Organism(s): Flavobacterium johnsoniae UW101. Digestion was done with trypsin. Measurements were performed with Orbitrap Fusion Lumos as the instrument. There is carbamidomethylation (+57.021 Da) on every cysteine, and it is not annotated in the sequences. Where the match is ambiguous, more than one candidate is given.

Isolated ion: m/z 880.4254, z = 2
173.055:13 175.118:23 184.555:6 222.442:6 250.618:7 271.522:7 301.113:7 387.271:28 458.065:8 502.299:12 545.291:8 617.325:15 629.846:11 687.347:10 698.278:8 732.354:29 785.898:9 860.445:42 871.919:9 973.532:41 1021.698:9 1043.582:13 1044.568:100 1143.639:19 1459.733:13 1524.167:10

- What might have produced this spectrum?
  GDQSDNVALKDN(deam)DVIR, 99%

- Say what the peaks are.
  175.118  y1
387.271  y3
502.299  y4
617.325  y5
732.354  y6
860.445  y7
973.532  y8
1044.568  y9
1143.639  y10
1459.733  y13
173.055  b2
301.113  b3
785.898  y14-17^2+
698.278  b7-18
871.919  p-17^2+